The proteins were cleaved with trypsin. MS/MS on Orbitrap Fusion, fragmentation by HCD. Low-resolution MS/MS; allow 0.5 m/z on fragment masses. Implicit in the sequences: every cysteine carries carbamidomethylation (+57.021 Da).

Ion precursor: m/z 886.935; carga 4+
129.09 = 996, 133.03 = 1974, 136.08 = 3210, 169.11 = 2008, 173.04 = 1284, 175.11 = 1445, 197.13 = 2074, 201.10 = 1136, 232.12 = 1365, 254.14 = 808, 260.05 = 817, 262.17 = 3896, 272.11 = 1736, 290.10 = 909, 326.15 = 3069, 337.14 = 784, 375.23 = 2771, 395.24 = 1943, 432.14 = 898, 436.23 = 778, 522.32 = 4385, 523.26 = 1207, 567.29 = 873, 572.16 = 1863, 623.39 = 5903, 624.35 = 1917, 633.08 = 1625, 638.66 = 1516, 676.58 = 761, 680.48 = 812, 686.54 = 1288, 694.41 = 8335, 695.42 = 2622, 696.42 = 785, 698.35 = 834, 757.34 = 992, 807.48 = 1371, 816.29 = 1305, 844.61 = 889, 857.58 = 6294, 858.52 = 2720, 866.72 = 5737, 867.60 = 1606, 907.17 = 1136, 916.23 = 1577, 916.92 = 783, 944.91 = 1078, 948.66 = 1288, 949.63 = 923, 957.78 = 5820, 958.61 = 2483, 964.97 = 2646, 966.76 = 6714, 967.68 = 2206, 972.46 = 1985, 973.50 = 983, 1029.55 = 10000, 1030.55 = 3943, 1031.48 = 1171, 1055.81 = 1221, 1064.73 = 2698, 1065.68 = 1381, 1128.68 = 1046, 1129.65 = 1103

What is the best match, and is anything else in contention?
EAPGVMLIDKREDGGYVTPVECVGDYATFISR (confidence 0.99)

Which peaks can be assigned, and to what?
175.11 y(1) | 262.17 y(2) | 375.23 y(3) | 522.32 y(4) | 623.39 y(5) | 694.41 y(6) | 972.46 y(8) | 1029.55 y(9) | 1128.68 y(10) | 807.48 y(14)^2+ | 201.10 b(2) | 698.35 b(7) | 866.72 b(16)^2+ | 916.23 b(17)^2+ | 966.76 b(18)^2+ | 1064.73 b(20)^2+ | 676.58 y(6)-H2O | 337.14 b(4)-H2O | 436.23 b(5)-H2O | 567.29 b(6)-H2O | 957.78 b(18)-H2O^2+ | 1055.81 b(20)-H2O^2+ | 173.04 a(2) | 857.58 y(7) or b(16)-H2O^2+ | 136.08 immonium Y | 523.26 y(4) M+1 | 624.35 y(5) M+1 | 695.42 y(6) M+1 | 973.50 y(8) M+1 | 1030.55 y(9) M+1

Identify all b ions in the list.
b2, b7, b16, b17, b18 and b20.

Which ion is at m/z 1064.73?
Assignment for m/z 1064.73: b(20)^2+, i.e. the first 20 residues (EAPGVMLIDKREDGGYVTPV), charge 2+.